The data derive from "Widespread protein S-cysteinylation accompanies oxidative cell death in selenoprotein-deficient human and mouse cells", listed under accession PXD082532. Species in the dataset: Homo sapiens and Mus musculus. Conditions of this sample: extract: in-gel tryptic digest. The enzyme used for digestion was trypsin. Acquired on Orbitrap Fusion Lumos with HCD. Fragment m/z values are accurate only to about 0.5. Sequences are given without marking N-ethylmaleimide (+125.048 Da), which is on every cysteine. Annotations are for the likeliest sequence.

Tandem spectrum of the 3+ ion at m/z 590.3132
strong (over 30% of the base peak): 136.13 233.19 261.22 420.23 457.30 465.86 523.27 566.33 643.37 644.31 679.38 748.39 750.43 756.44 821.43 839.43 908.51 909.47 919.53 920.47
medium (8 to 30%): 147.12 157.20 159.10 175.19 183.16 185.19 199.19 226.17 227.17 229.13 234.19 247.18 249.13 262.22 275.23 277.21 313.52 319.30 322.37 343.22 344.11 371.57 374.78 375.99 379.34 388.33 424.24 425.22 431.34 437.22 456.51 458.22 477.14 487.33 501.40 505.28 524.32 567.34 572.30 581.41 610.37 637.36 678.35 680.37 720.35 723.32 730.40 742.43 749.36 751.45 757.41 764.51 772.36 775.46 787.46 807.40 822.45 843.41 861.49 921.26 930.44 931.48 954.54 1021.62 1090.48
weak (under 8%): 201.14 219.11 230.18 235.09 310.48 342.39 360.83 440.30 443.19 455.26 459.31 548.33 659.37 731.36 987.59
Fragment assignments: immonium Y 136.13, b2++ 147.12, y1 175.19, y3++ 219.11, b6++ 374.78, y3-NH3 420.23, b7++ 431.34, y3 437.22, b8-H2O++ 465.86, b9-H2O++ 501.40, b4-H2O 505.28, b4 523.27, b4 iso1 524.32, y4-H2O 548.33, y4 566.33, y4 iso1 567.34, y5 679.38, y5 iso1 680.37, a6 720.35, b6 or b13++ 748.39, y6 750.43, y6 iso1 751.45, y14++ 807.40, y7 821.43, y7 iso1 822.45, b7-H2O 843.41, b7 861.49, y8 908.51, y8 iso1 909.47, b8-H2O 930.44, b8-H2O iso1 931.48, y9 1021.62, b10 1090.48
Shortlist:
* [+42.0106]-IHTEPQLSAALEYVR - 0.75
Measured neutral mass: 1767.918 Da